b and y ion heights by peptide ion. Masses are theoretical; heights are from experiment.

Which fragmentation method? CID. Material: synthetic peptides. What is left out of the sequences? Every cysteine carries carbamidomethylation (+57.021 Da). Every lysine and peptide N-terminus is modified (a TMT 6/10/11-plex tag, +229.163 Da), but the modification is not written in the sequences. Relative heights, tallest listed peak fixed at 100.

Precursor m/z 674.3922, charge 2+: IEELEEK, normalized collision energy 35
<pre>
343.254;43 = b(1)
376.276;69 = y(1)
472.297;67 = b(2)
505.318;72 = y(2)
601.339;82 = b(3)
634.361;58 = y(3)
714.424;43 = b(4)
747.445;65 = y(4)
843.466;67 = b(5)
876.488;65 = y(5)
972.509;62 = b(6)
1005.530;100 = y(6)
</pre>

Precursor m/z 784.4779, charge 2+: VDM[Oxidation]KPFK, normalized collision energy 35
<pre>
329.239;13 = b(1)
376.276;18 = y(1)
444.266;75 = b(2)
474.783;5 = b(4)++
489.331;7 = y(4)++
523.344;5 = y(2)
562.849;100 = y(5)++
591.301;12 = b(3)
596.844;3 = b(6)++
620.397;77 = y(3)
948.559;22 = b(4)
977.655;15 = y(4)
1124.690;48 = y(5)
1192.680;12 = b(6)
1239.717;17 = y(6)
</pre>

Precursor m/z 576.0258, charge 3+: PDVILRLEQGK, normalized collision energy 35
<pre>
188.642;1 = y(1)++
345.703;2 = y(4)++
376.276;6 = y(1)
433.297;16 = y(2)
442.250;42 = b(2)
462.297;16 = b(6)++
480.295;3 = y(6)++
518.839;4 = b(7)++
536.837;4 = y(7)++
541.318;8 = b(3)
561.356;29 = y(3)
583.361;13 = b(8)++
593.379;8 = y(8)++
642.914;100 = y(9)++
647.390;4 = b(9)++
654.402;14 = b(4)
675.901;1 = b(10)++
690.398;9 = y(4)
700.427;3 = y(10)++
767.486;7 = b(5)
803.482;9 = y(5)
</pre>

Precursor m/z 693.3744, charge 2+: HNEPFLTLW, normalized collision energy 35
<pre>
205.097;5 = y(1)
318.181;16 = y(2)
354.187;5 = b(4)++
419.229;5 = y(3)
427.722;11 = b(5)++
484.264;32 = b(6)++
532.313;5 = y(4)
534.787;63 = b(7)++
591.329;100 = b(8)++
610.315;26 = b(3)
776.434;16 = y(6)
854.436;11 = b(5)
967.520;32 = b(6)
1068.568;26 = b(7)
1181.652;21 = b(8)
</pre>

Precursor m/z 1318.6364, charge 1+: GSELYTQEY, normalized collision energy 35
<pre>
374.224;5 = b(2)
503.266;89 = b(3)
616.350;95 = b(4)
779.414;100 = b(5)
880.461;55 = b(6)
1008.520;61 = b(7)
1137.562;71 = b(8)
</pre>

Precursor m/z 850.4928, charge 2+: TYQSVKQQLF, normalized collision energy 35
<pre>
331.218;5 = b(1)
494.281;6 = b(2)
583.353;12 = b(6)++
622.340;11 = b(3)
647.382;26 = b(7)++
685.388;7 = y(9)++
709.372;8 = b(4)
711.411;100 = b(8)++
767.953;95 = b(9)++
808.440;9 = b(5)
892.545;16 = y(5)
991.614;5 = y(6)
1078.646;14 = y(7)
1165.698;6 = b(6)
1206.704;8 = y(8)
1293.757;3 = b(7)
1369.768;9 = y(9)
</pre>

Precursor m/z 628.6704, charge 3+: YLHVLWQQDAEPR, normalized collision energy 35
<pre>
272.172;45 = y(2)
322.192;45 = b(3)++
358.172;5 = y(6)++
371.726;42 = b(4)++
393.234;5 = b(1)
401.214;7 = y(3)
422.201;2 = y(7)++
428.268;44 = b(5)++
472.251;24 = y(4)
506.318;18 = b(2)
515.241;23 = y(8)++
521.308;25 = b(6)++
571.783;13 = y(9)++
585.337;40 = b(7)++
587.278;23 = y(5)
621.317;1 = y(10)++
643.377;35 = b(3)
649.366;17 = b(8)++
689.847;2 = y(11)++
706.880;46 = b(9)++
715.337;33 = y(6)
742.445;39 = b(4)
746.389;2 = y(12)++
806.920;100 = b(11)++
843.396;30 = y(7)
855.529;30 = b(5)
1029.475;27 = y(8)
1041.608;6 = b(6)
1142.559;11 = y(9)
1169.667;2 = b(7)
1241.627;1 = y(10)
</pre>

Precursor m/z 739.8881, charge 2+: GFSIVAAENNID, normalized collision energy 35
<pre>
475.215;29 = y(4)
604.257;43 = y(5)
634.376;100 = b(4)
675.294;71 = y(6)
733.445;29 = b(5)
804.482;86 = b(6)
845.400;43 = y(8)
875.519;100 = b(7)
1004.561;71 = b(8)
1232.647;29 = b(10)
</pre>

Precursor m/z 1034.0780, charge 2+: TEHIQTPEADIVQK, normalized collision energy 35
<pre>
331.218;4 = b(1)
376.276;12 = y(1)
460.260;23 = b(2)
504.334;16 = y(2)
597.319;45 = b(3)
603.403;16 = y(3)
676.338;5 = b(10)++
710.403;38 = b(4)
716.487;53 = y(4)
732.880;3 = b(11)++
782.414;2 = b(12)++
804.451;6 = y(12)++
831.514;10 = y(5)
838.462;49 = b(5)
846.444;2 = b(13)++
868.973;2 = y(13)++
902.551;20 = y(6)
939.510;38 = b(6)
1128.646;100 = y(8)
1165.605;13 = b(8)
1229.694;38 = y(9)
1236.642;7 = b(9)
1351.669;33 = b(10)
1357.752;27 = y(10)
1464.753;7 = b(11)
1470.837;18 = y(11)
1563.822;12 = b(12)
1607.895;14 = y(12)
1691.880;8 = b(13)
1736.938;2 = y(13)
</pre>

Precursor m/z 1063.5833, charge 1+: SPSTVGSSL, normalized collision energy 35
<pre>
317.202;12 = b(1)
414.255;2 = b(2)
462.256;3 = y(5)
501.287;15 = b(3)
563.304;4 = y(6)
602.335;64 = b(4)
701.403;100 = b(5)
747.388;86 = y(8)
758.425;43 = b(6)
845.457;71 = b(7)
932.489;67 = b(8)
</pre>

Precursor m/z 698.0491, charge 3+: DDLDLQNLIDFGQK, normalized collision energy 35
<pre>
345.197;5 = b(1)
354.716;10 = y(4)++
376.276;90 = y(1)
412.229;7 = y(5)++
460.224;5 = b(2)
468.771;12 = y(6)++
504.334;50 = y(2)
525.313;10 = y(7)++
561.356;100 = y(3)
573.308;7 = b(3)
582.335;7 = y(8)++
646.364;12 = y(9)++
688.335;50 = b(4)
708.424;38 = y(4)
760.420;12 = y(11)++
801.419;17 = b(5)
816.962;7 = y(12)++
823.451;98 = y(5)
929.478;26 = b(6)
936.535;40 = y(6)
1043.521;19 = b(7)
1156.605;17 = b(8)
1163.662;2 = y(8)
1269.689;12 = b(9)
1384.716;12 = b(10)
</pre>

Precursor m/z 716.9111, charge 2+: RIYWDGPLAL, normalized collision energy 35
<pre>
386.271;2 = b(1)
470.297;10 = y(5)
482.266;100 = b(5)++
499.355;1 = b(2)
510.777;5 = b(6)++
559.303;11 = b(7)++
585.324;3 = y(6)
615.845;49 = b(8)++
651.364;50 = b(9)++
662.419;4 = b(3)
848.498;3 = b(4)
963.525;48 = b(5)
1020.546;3 = b(6)
1230.683;2 = b(8)
</pre>

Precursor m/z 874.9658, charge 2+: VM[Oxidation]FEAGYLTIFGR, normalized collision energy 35
<pre>
329.239;49 = b(1)
379.209;12 = y(3)
476.274;14 = b(2)
492.293;14 = y(4)
563.798;1 = y(10)++
593.341;17 = y(5)
623.342;6 = b(3)
637.332;1 = y(11)++
706.425;18 = y(6)
752.385;34 = b(4)
823.422;18 = b(5)
880.444;18 = b(6)
926.509;48 = y(8)
997.547;100 = y(9)
1043.507;27 = b(7)
1126.589;38 = y(10)
1156.591;14 = b(8)
1257.639;14 = b(9)
1273.658;51 = y(11)
1370.723;5 = b(10)
1420.693;32 = y(12)
1517.791;4 = b(11)
1574.813;8 = b(12)
</pre>

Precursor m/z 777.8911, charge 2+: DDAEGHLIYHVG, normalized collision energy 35
<pre>
312.167;4 = y(3)
345.197;10 = b(1)
419.732;1 = y(7)++
427.696;6 = b(6)++
460.224;8 = b(2)
475.230;7 = y(4)
484.238;12 = b(7)++
512.764;4 = y(9)++
531.261;2 = b(3)
540.780;19 = b(8)++
588.314;4 = y(5)
605.796;1 = y(11)++
622.311;24 = b(9)++
660.304;6 = b(4)
690.841;100 = b(10)++
701.398;4 = y(6)
717.325;4 = b(5)
740.375;72 = b(11)++
854.384;8 = b(6)
895.478;3 = y(8)
967.468;14 = b(7)
1080.552;31 = b(8)
1095.558;5 = y(10)
1210.585;4 = y(11)
1243.616;22 = b(9)
1380.675;1 = b(10)
</pre>